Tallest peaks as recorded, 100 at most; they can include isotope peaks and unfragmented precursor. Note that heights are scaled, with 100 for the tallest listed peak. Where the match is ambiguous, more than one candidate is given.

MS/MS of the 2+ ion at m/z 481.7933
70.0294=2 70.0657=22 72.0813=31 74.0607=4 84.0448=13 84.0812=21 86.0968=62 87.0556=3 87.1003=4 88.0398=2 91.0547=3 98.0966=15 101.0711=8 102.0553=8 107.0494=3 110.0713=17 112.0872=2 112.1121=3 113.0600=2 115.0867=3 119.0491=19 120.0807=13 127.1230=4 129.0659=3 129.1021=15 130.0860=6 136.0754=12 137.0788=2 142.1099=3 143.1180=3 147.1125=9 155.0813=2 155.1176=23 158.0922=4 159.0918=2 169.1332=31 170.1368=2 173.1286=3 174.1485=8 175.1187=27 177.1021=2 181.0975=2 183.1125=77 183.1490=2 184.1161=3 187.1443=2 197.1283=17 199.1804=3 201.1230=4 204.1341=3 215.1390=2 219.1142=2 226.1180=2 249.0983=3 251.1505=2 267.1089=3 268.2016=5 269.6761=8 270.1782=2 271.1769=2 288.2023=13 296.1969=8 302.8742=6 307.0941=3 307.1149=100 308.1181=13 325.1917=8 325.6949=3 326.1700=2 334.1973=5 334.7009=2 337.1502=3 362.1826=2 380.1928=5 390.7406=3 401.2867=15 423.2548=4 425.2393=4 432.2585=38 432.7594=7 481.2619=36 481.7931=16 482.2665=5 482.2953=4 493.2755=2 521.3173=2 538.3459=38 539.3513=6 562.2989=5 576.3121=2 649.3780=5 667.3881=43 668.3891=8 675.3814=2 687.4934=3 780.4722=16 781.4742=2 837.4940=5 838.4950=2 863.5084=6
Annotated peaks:
175.1187  y1+ +R
288.2023  y2+ +L
401.2867  y3+ +L
538.3459  y4+ +H
269.6761  y4++
667.3881  y5+ +E
334.1973  y5++
780.4722  y6+ +I
390.7406  y6++
837.4940  y7+ +G
183.1125  b2+ +(+26.02)-VG
296.1969  b3+ +I
425.2393  b4+ +E
562.2989  b5+ +H
675.3814  b6+ +L
158.0922  y1-NH3+
271.1769  y2-NH3+
521.3173  y4-NH3+
649.3780  y5-H2O+
325.1917  y5-H2O++
98.0966  a1+
155.1176  a2+
268.2016  a3+
481.7931  precursor++
249.0983  int EH-H2O
251.1505  int HL
267.1089  int EH
362.1826  int IEH-H2O
380.1928  int IEH
493.2755  int IEHL
72.0813  imm(V)
84.0448  imm(E-H2O)
86.0968  imm(L/I)
102.0553  imm(E)
110.0713  imm(H)
112.0872  imm(R-NH3)
87.1003  imm(L/I) isotope
184.1161  b2+ isotope
270.1782  y4++ isotope
325.6949  y5-H2O++ isotope
334.7009  y5++ isotope
482.2953  precursor++ isotope
539.3513  y4+ isotope
668.3891  y5+ isotope
781.4742  y6+ isotope
838.4950  y7+ isotope
Call: (+26.02)-VGIEHLLR
ID confidence: low
Measured neutral mass: 961.572 Da

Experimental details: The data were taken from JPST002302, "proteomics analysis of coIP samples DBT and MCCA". The sample was sourced from Mus musculus. Conditions of this sample: treatment: IgG control pull-down. For digestion, trypsin was used. Mass spectrometer Q Exactive, fragmentation HCD.